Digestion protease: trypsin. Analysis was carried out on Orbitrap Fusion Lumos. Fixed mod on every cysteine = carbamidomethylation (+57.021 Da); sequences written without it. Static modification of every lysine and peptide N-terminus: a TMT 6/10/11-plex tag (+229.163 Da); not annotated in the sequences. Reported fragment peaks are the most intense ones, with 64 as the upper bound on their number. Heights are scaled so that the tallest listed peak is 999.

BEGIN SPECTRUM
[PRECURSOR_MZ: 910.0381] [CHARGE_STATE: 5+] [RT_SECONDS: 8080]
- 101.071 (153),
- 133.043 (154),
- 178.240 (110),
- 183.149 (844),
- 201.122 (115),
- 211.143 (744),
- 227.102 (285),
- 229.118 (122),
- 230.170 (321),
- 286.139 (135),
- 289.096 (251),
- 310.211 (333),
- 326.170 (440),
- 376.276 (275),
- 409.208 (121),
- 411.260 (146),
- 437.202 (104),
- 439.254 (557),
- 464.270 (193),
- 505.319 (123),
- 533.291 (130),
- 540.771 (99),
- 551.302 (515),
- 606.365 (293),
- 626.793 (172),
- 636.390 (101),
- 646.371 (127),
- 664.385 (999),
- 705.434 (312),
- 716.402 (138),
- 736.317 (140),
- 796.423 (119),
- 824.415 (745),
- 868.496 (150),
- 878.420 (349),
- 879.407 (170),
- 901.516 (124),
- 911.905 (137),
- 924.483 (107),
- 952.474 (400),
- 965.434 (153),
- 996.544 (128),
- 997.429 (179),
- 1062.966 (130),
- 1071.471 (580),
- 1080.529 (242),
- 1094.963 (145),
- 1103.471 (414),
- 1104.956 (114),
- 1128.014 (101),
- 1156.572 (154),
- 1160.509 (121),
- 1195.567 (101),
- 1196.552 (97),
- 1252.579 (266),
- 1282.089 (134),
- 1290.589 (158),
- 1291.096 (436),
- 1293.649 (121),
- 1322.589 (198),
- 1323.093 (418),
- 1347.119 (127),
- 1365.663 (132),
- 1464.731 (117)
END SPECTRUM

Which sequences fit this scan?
{"YASICQQN(+0.98)GLVPIVEPEVLPDGDHDM(+15.99)EHCQYVTEK": 0.98}

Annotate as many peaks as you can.
101.071 immonium Q
133.043 immonium C(cam)
183.149 int(PI-CO)
201.122 int(SI)
211.143 int(PI)
227.102 int(EP)
229.118 int(VE)
230.170 tag ion
286.139 int(N(+0.98)GL)
289.096 int(CQ)
310.211 int(LVP)
326.170 int(VEP)
376.276 y1
439.254 int(PIVE)
464.270 b2
505.319 y2
533.291 b3-H2O
551.302 b3
606.365 y3
636.390 a4
646.371 b4-H2O
664.385 b4
705.434 y4
796.423 a5
824.415 b5
868.496 y5
924.483 a6
952.474 b6
965.434 y14-CH4SO++
997.429 y14++
1071.471 y16-CH4SO++
1080.529 b7
1094.963 y16-NH3++
1103.471 y16++
1195.567 b8
1252.579 b9
1290.589 y20-CH4SO++
1291.096 y20-CH4SO++ isotope
1293.649 y8
1322.589 y20++
1323.093 y20++ isotope
1365.663 b10
1464.731 b11